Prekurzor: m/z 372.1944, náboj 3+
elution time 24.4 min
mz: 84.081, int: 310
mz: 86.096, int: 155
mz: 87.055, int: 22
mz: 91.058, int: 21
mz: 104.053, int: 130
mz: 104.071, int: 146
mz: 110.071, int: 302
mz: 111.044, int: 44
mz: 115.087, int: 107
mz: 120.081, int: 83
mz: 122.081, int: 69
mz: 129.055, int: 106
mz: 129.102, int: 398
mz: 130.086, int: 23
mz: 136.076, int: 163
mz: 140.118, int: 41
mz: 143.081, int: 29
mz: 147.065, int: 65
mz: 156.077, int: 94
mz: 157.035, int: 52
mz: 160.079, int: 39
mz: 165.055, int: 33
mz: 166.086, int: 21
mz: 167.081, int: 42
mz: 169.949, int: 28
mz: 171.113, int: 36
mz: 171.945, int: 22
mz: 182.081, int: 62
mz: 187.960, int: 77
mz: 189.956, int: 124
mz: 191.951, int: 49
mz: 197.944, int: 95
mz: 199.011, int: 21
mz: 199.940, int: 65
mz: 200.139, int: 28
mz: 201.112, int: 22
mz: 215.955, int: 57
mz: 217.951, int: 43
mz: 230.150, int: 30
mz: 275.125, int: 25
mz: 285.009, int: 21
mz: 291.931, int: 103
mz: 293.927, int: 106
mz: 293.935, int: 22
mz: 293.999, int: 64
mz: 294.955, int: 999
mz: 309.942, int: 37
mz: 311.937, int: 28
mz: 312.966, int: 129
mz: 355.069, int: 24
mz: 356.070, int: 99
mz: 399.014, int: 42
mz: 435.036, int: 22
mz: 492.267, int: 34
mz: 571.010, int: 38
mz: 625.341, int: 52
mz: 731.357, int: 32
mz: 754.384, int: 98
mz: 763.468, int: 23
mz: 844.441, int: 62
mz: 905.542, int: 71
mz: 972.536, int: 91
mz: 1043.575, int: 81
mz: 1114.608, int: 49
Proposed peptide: MTKEAIREH
Confidence: high, 98%
PTMs: none
Molecular formula: C46H79N15O15S
Error: +1.2 ppm
Species: Homo sapiens
Observed mass: 1113.561 Da
Assigned peaks: imm. K-NH3 at 84.081; imm. L/I at 86.096; imm. M at 104.053; imm. H at 110.071; y1 at 156.077; y8²⁺ at 492.267; y5 at 625.341; y6 at 754.384

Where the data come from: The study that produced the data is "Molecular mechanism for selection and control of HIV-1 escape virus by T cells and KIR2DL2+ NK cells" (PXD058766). Species in the dataset: Homo sapiens and Human immunodeficiency virus 1. Conditions of this sample: strain: CD4.221-C*12:02; material: B lymphoblastoid cells; treatment: HIV-1 NL4-3 PolV472A infection; genotype: virus Pol V472A mutant; time: 3 days post infection; extract: HLA class I peptides (W6/32 immunoprecipitation); fraction: even fraction pool. Data were acquired on peptides that had not been treated with a protease. Source instrument: Q Exactive HF.